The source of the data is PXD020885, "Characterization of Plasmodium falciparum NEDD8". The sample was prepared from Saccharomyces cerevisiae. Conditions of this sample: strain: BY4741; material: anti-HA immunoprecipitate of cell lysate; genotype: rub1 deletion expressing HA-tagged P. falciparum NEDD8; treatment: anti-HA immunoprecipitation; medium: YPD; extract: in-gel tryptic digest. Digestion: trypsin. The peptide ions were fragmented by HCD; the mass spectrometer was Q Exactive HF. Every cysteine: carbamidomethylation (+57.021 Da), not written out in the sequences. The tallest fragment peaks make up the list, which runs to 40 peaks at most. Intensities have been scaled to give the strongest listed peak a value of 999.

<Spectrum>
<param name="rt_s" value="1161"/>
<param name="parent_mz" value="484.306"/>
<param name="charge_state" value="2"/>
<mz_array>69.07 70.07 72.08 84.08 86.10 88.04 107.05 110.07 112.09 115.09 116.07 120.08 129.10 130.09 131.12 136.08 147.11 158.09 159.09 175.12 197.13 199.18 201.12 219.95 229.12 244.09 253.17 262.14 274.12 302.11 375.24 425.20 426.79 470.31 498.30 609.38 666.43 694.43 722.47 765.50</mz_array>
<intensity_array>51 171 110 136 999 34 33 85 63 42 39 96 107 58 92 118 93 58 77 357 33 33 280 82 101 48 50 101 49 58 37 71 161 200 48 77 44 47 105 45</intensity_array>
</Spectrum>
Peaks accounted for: y(1) +R = 175.12 | b(6) = 694.43 | y(1)-NH3 = 158.09 | b(2)-NH3 = 253.17 | a(6) = 666.43 | imm. P = 70.07 | imm. V = 72.08 | imm. L/I = 86.10 | imm. D = 88.04 | imm. R-NH3 = 112.09
Possible peptides:
1) RLPVLDVR - fairly confident
PTMs: none
Calculated monoisotopic mass: 966.5974 Da
Neutral mass: 966.597 Da